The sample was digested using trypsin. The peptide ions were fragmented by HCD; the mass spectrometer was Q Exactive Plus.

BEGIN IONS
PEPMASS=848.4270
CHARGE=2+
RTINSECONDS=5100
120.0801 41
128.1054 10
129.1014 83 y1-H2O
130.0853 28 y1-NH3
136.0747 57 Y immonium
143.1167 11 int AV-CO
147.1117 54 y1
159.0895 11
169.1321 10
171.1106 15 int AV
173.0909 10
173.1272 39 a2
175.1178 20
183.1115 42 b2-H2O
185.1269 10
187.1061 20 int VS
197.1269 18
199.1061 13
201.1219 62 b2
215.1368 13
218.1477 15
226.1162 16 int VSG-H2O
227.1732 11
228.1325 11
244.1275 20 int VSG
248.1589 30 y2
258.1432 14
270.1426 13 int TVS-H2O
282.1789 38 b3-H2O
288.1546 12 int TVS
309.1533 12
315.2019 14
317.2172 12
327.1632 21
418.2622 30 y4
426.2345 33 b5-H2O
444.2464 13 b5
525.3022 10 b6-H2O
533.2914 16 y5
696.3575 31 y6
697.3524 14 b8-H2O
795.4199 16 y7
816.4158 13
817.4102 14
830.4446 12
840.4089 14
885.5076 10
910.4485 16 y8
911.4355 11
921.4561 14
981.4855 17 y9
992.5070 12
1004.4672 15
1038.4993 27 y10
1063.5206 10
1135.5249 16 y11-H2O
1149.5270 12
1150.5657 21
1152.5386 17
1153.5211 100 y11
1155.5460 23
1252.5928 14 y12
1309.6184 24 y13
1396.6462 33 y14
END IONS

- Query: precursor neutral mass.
  By the relation M = (m/z − 1.00728) × 2, M is 1694.839 Da.

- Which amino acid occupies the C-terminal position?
  Lysine, symbol K.

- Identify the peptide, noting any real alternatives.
  VTVSGVDGADVYDAVTK [0.99]

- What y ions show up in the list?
  y1, y2, y4, y5, y6, y7, y8, y9, y10, y11, y12, y13 and y14.

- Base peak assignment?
  The signal at m/z 1153.5211 is annotated y11: the last 11 residues (DGADVYDAVTK), charge 1+.

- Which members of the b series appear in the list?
  b2 and b5.

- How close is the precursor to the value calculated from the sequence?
  A theoretical m/z of 848.4254 puts the error at +1.9 ppm.